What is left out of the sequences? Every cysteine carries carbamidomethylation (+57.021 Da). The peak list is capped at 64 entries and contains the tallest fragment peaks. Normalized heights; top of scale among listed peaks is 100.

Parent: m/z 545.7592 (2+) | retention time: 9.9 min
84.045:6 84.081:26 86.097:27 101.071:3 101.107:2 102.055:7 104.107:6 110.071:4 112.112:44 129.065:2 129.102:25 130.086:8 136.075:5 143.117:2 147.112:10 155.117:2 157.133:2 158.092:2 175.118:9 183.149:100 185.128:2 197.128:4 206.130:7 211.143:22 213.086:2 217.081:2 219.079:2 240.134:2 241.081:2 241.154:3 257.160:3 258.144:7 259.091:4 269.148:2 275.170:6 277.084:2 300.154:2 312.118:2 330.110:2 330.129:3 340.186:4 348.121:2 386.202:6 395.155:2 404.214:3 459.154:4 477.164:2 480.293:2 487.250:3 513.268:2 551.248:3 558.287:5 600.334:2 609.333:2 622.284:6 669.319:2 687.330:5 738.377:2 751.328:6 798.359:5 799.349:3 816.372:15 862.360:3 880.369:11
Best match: [Delta:H(2)C(2)]-ALEEAM[Oxidation]EQK
Estimated confidence: probable, 85%
Not ruled out: anything else - unlikely, 15%
Modifications: an acetaldehyde adduct on the N-terminus and oxidation on M6
Intensity explained: 73%
Source protein: Myosin-9 (Myh9, Q8VDD5)
Location: 1484-1492
Protein's organism: Mus musculus
Stretches of unproven order: A1-L2
Peak identities:
m/z 84.045: imm(E-H2O)
m/z 84.081: imm(K-NH3)
m/z 86.097: imm(L/I)
m/z 101.071: imm(Q)
m/z 101.107: imm(K)
m/z 102.055: imm(E)
m/z 129.102: y_1-H2O
m/z 130.086: y_1-NH3
m/z 147.112: y_1
m/z 183.149: a_2
m/z 211.143: b_2
m/z 219.079: internal-AM[Oxidation]
m/z 241.081: internal-EE-H2O
m/z 257.160: y_2-H2O
m/z 258.144: y_2-NH3
m/z 259.091: internal-EE
m/z 275.170: y_2
m/z 277.084: internal-M[Oxidation]E
m/z 312.118: internal-EEA-H2O
m/z 330.110: internal-EAM[Oxidation]-H2O
m/z 330.129: internal-EEA
m/z 340.186: b_3
m/z 348.121: internal-EAM[Oxidation]
m/z 386.202: y_3-H2O
m/z 404.214: y_3
m/z 477.164: internal-EEAM[Oxidation]
m/z 487.250: y_4-CH4SO
m/z 551.248: y_4
m/z 558.287: y_5-CH4SO
m/z 622.284: y_5
m/z 687.330: y_6-CH4SO
m/z 751.328: y_6
m/z 816.372: y_7-CH4SO
m/z 862.360: y_7-H2O
m/z 880.369: y_7

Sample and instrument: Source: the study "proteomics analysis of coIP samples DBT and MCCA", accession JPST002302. Sample: Mus musculus. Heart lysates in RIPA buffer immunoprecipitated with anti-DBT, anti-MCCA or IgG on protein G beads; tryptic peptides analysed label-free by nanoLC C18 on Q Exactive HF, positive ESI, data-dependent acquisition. Experimental condition: genotype: wild type; treatment: anti-MCCA antibody pull-down. Protease: trypsin. These are HCD spectra.